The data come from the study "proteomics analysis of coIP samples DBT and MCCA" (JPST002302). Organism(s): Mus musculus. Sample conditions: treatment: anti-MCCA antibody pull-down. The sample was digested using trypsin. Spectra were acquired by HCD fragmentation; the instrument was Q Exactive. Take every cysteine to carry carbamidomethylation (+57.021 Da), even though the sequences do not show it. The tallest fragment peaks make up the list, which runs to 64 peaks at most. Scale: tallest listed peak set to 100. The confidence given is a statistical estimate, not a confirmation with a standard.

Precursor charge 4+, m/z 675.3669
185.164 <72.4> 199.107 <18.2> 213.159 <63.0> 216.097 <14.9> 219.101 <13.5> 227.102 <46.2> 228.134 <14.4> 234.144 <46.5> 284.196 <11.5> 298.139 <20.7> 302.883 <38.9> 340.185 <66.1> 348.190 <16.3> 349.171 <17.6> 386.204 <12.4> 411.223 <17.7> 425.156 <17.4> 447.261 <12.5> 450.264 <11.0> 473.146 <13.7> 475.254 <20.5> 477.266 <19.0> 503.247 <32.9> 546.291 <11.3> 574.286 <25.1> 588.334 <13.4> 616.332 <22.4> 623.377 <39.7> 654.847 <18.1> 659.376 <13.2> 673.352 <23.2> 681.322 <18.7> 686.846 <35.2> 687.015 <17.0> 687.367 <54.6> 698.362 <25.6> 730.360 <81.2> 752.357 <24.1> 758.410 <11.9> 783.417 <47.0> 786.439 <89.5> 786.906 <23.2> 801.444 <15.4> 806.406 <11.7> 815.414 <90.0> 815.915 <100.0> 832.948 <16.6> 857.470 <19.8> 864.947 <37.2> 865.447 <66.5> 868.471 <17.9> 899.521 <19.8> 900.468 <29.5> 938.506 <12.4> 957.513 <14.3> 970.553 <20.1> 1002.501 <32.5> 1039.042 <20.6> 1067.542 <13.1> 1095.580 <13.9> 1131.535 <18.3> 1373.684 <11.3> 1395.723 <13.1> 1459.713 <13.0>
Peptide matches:
1. IVAPELYIAVGISGAIQ(+0.98)HLAGM(+15.99)KDSK (confident, 98%)
Mods: deamidation on Q17 and oxidation on M22
Formula: C121H200N30O37S
Monoisotopic mass: 2697.4411 Da
Mass error: -1.0 ppm
Explained intensity: 82%
Backbone bonds with an ion: 18 of 25
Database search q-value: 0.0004
From protein: Electron transfer flavoprotein subunit alpha, mitochondrial (Etfa, Q99LC5)
Protein positions: 269-294
Species: Mus musculus
Precursor neutral mass: 2697.438 Da
Order not fixed by the main ion series: I1-V2, P4-L6, G14-I16, G21-M22, S25-K26
Annotated peaks: 185.164 (a2) | 199.107 (int(PE-CO)) | 213.159 (b2) | 216.097 (int(SGA)) | 227.102 (int(PE)) | 228.134 (int(AVG)) | 234.144 (y2) | 284.196 (b3) | 298.139 (int(APE)) | 340.185 (int(PEL)) | 348.190 (int(YIA)) | 349.171 (y3) | 411.223 (int(APEL)) | 447.261 (int(YIAV)) | 477.266 (y4) | 503.247 (int(PELY)) | 616.332 (int(PELYI)) | 623.377 (b6) | 654.847 (y13-CH4SO^2+) | 681.322 (y6) | 686.846 (y13^2+) | 687.367 (int(PELYIA)) | 698.362 (y14-CH4SO^2+) | 730.360 (y14^2+) | 752.357 (y7) | 783.417 (y16-CH4SO^2+) | 786.439 (b7) | 786.906 (y15^2+) | 801.444 (y8-CH4SO) | 806.406 (y16-H2O^2+) | 815.414 (y16^2+) | 815.915 (y16^2+ isotope) | 832.948 (y17-CH4SO^2+) | 864.947 (y17^2+) | 865.447 (y8) | 868.471 (y18-CH4SO^2+) | 899.521 (b8) | 900.468 (y18^2+) | 938.506 (y9-CH4SO) | 970.553 (b9) | 1002.501 (y9) | 1067.542 (y10-CH4SO) | 1131.535 (y10) | 1395.723 (y14-CH4SO) | 1459.713 (y14)